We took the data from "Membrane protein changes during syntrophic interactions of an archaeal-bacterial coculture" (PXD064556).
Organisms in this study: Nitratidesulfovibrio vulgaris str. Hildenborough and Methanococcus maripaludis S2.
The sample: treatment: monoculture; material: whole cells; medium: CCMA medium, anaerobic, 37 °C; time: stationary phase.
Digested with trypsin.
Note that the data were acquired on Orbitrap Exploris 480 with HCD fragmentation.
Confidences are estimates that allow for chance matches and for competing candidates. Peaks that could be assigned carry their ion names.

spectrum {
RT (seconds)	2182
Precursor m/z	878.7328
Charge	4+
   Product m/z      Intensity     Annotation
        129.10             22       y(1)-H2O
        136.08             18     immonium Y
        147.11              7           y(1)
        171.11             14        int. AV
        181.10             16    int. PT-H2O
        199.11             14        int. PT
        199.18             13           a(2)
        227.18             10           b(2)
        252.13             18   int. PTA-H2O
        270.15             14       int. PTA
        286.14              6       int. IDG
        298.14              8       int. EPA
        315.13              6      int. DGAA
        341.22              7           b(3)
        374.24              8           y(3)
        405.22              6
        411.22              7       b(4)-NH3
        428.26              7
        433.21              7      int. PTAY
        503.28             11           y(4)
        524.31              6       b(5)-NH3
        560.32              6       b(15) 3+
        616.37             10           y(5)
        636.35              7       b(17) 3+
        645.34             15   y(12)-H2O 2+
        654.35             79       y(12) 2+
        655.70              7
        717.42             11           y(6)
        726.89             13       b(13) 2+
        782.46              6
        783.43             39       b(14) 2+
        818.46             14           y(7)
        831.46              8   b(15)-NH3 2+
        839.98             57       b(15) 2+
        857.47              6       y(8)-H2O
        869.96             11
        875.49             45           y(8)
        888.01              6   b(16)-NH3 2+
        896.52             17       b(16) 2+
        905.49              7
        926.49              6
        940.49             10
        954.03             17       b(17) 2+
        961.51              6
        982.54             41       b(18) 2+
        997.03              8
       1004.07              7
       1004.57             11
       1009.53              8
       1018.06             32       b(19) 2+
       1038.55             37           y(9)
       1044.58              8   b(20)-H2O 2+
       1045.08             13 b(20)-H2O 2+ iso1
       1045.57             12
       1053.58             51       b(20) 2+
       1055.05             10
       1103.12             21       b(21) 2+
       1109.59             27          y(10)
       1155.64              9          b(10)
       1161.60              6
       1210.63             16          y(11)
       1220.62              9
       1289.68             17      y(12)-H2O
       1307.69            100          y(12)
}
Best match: LINSLKKDNEPAEILIDGAAVPTAYGTTIENLK
Chance of being right: 99%
Mods: none
Elemental formula: C156H259N39O52
Calculated monoisotopic mass: 3510.8821 Da
Error: +5.7 ppm
Intensity explained: 87%
Backbone bonds with an ion: 22 of 32
Source protein: Rubrerythrin (MMP0633, Q6LZJ4)
Protein's organism: Methanococcus maripaludis